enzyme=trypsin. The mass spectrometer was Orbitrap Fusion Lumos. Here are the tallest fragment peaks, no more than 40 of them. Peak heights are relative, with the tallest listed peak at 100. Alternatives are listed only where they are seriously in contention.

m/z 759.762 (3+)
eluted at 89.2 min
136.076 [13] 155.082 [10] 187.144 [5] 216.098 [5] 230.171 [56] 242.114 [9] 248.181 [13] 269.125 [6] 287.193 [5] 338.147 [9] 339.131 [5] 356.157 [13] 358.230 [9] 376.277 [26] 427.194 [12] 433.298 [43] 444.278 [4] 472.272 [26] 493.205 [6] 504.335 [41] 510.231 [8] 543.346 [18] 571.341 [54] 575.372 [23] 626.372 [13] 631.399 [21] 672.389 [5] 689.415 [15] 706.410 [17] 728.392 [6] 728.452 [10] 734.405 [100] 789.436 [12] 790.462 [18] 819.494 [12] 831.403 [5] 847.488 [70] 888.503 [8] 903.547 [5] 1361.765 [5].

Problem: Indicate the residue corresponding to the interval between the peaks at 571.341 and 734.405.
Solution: gap=163.064; residue=tyrosine (Y); residue mass=163.063

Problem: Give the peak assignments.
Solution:
136.076  Y immonium
155.082  int(PG)
216.098  int(TN)
230.171  whole tag
242.114  int(PGS)
356.157  int(PGSN)
358.230  b1
376.277  y1
427.194  int(PGSNA)
433.298  y2
444.278  a2
472.272  b2
504.335  y3
543.346  a3
571.341  b3
575.372  y4
672.389  y5-NH3
689.415  y5
706.410  a4
734.405  b4
790.462  y6
819.494  a5
847.488  b5
903.547  y7

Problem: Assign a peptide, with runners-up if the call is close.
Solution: [+229.1629]-QNVYIPGSNATLTNAAGK[+229.1629] (secure)